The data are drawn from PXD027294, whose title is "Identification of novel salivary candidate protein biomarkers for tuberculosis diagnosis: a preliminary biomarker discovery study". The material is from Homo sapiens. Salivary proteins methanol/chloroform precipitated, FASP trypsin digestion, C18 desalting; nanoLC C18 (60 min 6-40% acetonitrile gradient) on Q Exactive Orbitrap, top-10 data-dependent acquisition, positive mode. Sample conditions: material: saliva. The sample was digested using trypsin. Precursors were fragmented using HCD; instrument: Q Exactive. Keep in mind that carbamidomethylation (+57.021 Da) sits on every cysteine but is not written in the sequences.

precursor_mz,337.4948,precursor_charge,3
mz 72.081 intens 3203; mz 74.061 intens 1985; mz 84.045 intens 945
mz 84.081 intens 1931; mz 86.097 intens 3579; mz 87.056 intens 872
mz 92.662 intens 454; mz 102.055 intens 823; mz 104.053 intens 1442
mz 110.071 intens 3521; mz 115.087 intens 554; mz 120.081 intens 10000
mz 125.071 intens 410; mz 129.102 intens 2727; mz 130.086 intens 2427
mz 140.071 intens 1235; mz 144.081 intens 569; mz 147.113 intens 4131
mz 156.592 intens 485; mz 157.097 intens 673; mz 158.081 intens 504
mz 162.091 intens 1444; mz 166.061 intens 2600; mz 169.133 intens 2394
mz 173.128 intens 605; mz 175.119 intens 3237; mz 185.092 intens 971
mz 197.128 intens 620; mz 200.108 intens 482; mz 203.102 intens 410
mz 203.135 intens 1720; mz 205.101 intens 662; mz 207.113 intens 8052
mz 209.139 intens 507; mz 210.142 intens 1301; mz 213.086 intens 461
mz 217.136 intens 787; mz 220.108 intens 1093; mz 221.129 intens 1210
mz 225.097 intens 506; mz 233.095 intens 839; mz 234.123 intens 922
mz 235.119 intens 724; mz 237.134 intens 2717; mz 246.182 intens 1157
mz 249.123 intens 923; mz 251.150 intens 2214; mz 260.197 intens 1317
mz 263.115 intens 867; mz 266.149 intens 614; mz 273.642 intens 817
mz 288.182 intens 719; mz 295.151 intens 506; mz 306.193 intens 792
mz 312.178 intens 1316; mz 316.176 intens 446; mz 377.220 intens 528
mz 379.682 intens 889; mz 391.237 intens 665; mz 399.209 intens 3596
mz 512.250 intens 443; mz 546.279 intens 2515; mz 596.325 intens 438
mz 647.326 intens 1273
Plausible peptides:
1) SFETFSHR: secure, 99%
PTMs: none | Chemical formula: C45H63N13O14 | Mass error: +0.8 ppm | Intensity explained: 41% | Bonds covered: 5 of 7 | Protein: Aldehyde dehydrogenase, dimeric NADP-preferring (ALDH3A1, P30838) | Protein positions: 418-425 | Protein's organism: Homo sapiens | Order not fixed by the main ion series: S1-E3
Peak assignments: 74.061 (Imm-T), 84.045 (Imm-E-18), 102.055 (Imm-E), 110.071 (Imm-H), 120.081 (Imm-F), 156.592 (y(2)^2), 175.119 (y(1)), 200.108 (y(3)^2), 207.113 (a(2)), 273.642 (y(4)^2), 295.151 (y(2)-17), 312.178 (y(2)), 379.682 (y(6)-18^2), 399.209 (y(3)), 546.279 (y(4)), 647.326 (y(5))